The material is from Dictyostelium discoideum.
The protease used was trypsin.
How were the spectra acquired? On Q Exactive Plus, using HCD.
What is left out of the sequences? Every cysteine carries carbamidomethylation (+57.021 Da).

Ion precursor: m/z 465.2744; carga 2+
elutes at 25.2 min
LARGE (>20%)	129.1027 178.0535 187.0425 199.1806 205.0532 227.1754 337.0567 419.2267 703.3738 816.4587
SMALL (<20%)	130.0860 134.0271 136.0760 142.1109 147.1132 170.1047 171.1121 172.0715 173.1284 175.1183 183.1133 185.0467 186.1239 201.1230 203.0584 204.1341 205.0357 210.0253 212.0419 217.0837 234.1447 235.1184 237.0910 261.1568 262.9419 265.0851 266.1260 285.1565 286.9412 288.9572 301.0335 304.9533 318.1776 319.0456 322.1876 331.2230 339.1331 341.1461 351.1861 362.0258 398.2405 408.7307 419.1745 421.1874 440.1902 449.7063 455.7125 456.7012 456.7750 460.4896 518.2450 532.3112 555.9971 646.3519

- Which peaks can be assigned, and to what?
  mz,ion
147.1132,y1
204.1341,y2
261.1568,y3
318.1776,y4
419.2267,y5
532.3112,y6
646.3519,y7
703.3738,y8
816.4587,y9
408.7307,y9^2
227.1754,b2
398.2405,b4
129.1027,y1-18
130.0860,y1-17
186.1239,y2-18
199.1806,a2
171.1121,internal LG
172.0715,internal GN
285.1565,internal LGN

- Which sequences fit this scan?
  ILGNLTGGGK
P(correct): 0.99

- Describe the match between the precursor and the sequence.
  The error is +0.1 ppm relative to the theoretical m/z of 465.2744.

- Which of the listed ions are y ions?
  y1, y2, y3, y4, y5, y6, y7, y8 and y9.